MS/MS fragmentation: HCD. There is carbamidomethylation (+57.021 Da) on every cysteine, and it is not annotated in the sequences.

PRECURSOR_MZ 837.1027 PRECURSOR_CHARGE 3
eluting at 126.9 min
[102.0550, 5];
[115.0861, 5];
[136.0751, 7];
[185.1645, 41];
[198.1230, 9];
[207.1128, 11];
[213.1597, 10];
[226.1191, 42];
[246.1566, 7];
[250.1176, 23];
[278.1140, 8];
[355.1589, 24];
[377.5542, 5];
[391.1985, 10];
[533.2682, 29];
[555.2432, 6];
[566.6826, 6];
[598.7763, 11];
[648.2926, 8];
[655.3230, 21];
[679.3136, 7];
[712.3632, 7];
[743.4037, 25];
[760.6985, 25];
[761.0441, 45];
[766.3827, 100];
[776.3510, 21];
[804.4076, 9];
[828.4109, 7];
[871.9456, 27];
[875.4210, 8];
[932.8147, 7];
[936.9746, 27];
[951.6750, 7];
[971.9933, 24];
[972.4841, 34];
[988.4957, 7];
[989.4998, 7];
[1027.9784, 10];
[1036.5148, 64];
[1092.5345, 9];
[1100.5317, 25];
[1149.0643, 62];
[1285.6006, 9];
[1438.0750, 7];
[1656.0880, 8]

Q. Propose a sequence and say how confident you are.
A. VLPQEAEEENRLLIVQDASERA (prob. 0.99)

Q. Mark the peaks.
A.
  102.0550 Imm-E
  185.1645 a2+
  213.1597 b2+
  246.1566 y2+
  355.1589 PQE internal
  533.2682 y5+
  555.2432 PQEAE internal
  648.2926 y6+
  766.3827 y20+++
  776.3510 y7+
  871.9456 y15++
  875.4210 y8+
  971.9933 y17++
  988.4957 y9+
  989.4998 y9+ 13C
  1036.5148 y18++
  1100.5317 y19++
  1149.0643 y20++